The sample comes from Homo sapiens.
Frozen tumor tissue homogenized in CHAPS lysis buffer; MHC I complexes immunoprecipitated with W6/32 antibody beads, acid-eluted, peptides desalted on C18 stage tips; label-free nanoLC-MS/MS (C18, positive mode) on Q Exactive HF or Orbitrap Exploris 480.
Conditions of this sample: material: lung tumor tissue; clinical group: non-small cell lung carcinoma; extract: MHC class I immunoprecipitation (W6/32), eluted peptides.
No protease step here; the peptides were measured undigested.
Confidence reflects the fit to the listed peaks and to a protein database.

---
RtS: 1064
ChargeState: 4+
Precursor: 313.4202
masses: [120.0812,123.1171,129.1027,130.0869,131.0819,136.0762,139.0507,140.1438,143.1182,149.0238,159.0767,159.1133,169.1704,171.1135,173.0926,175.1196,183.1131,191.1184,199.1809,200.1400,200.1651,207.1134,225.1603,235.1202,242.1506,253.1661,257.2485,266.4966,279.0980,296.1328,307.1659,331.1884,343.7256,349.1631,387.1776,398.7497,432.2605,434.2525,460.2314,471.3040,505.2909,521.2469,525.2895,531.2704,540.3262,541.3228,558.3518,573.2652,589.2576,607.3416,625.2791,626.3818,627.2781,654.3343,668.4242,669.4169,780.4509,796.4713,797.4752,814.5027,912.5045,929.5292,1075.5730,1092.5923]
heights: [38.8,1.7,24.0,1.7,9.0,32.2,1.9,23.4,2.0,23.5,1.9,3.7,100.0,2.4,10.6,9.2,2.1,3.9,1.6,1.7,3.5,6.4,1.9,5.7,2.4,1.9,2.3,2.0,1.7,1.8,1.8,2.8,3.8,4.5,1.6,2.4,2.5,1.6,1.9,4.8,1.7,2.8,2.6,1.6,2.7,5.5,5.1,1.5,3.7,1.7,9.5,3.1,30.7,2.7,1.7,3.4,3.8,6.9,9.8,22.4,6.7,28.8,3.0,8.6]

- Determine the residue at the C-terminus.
  Arginine, symbol R.

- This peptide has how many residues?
  The peptide has 10 residues.

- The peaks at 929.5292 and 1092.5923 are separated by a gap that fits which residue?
  Spacing 163.0631 -> tyrosine (Y), residue mass 163.0633.

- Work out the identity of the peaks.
  y1 +R = 175.1196, y4 +NIR = 558.3518, y5^2 +K = 343.7256, y6 +Q = 814.5027, y7 +D = 929.5292, y8 +Y = 1092.5923, b2 +SA = 159.0767, y4-NH3 = 541.3228, y5-NH3 = 669.4169, y6-NH3 = 797.4752, y7-NH3 = 912.5045, y8-NH3 = 1075.5730, a2 = 131.0819, immonium Y = 136.0762

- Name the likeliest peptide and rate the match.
  SAYDQKNIRR (prob. 99%)

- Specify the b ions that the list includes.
  b2.